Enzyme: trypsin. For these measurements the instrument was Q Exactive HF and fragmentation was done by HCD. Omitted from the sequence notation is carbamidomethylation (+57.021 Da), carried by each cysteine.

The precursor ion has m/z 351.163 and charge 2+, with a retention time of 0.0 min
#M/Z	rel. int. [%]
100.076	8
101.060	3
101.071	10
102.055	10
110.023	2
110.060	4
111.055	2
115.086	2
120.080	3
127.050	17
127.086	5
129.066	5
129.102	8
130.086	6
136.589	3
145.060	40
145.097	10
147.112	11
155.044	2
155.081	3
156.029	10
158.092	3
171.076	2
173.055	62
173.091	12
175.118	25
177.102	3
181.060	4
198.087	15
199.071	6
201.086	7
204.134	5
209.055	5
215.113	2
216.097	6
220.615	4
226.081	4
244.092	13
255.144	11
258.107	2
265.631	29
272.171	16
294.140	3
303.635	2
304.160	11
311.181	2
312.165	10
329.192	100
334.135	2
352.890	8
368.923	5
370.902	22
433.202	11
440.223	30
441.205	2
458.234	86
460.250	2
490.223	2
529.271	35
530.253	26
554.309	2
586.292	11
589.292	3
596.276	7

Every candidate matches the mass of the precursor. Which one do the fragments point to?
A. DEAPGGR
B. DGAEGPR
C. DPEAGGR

Best fit: B
Per candidate, the matched b and y ions number 2 for A, 8 for B and 2 for C.

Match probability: 99%
What each peak is: 329.192 = y3, 458.234 = y4, 173.055 = b2, 145.060 = a2, 529.271 = y5, 440.223 = y4-H2O, 175.118 = y1, 272.171 = y2, 244.092 = b3, 173.091 = int AE-CO, 586.292 = y6, 255.144 = y2-NH3, 101.071 = int GA-CO, 312.165 = y3-NH3, 102.055 = imm. E, 201.086 = int AE, 216.097 = a3, 129.066 = int GA, 127.086 = int GP-CO, 220.615 = y4-H2O++, 226.081 = b3-H2O, 158.092 = y1-NH3, 155.081 = int GP, 441.205 = y4-NH3, 155.044 = b2-H2O, 311.181 = y3-H2O, 258.107 = int GAE